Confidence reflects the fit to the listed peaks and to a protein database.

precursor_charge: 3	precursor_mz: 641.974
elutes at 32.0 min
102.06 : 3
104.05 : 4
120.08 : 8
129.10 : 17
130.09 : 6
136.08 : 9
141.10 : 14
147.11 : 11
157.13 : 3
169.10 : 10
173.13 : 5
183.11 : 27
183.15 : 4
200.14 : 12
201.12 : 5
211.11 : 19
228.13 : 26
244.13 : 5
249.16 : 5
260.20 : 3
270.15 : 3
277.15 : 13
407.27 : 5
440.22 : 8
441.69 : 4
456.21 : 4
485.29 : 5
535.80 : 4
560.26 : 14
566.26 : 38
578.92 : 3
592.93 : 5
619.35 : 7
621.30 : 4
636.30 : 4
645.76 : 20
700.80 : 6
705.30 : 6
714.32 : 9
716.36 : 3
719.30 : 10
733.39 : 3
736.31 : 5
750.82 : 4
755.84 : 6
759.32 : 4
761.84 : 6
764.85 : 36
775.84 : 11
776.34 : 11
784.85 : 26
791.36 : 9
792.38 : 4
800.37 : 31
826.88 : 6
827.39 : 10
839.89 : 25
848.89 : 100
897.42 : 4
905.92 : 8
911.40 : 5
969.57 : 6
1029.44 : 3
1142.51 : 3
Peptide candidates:
  LNPATGEVLEENPDFLK with a calcium ion in place of two protons (+37.947 Da) (unlocalised), fairly high
Observed mass: 1922.900 Da
Explained peaks:
* 147.11 = y1
* 260.20 = y2
* 407.27 = y3
* 619.35 = y5
* 733.39 = y6
* 1029.44 = y8
* 1142.51 = y9
* 621.30 = y10^2
* 714.32 = y12^2
* 764.85 = y13^2
* 800.37 = y14^2
* 848.89 = y15^2
* 566.26 = y15^3
* 905.92 = y16^2
* 228.13 = b2
* 129.10 = y1-18
* 130.09 = y1-17
* 716.36 = y6-17
* 441.69 = y7-18^2
* 755.84 = y13-18^2
* 791.36 = y14-18^2
* 839.89 = y15-18^2
* 897.42 = y16-17^2
* 211.11 = b2-17
* 200.14 = a2
* 636.30 = prec-17^3
* 141.10 = internal-PA-28
* 169.10 = internal-PA
* 270.15 = internal-PAT
* 456.21 = internal-PATGE
* 102.06 = imm. E
* 120.08 = imm. F

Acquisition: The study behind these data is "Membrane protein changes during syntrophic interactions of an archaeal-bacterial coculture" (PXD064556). Species listed for the study: Nitratidesulfovibrio vulgaris str. Hildenborough and Methanococcus maripaludis S2. The sample: treatment: monoculture; material: whole cells; medium: CCMA medium, anaerobic, 37 °C; time: stationary phase. Digestion was done with trypsin. MS/MS on Orbitrap Exploris 480, fragmentation by HCD.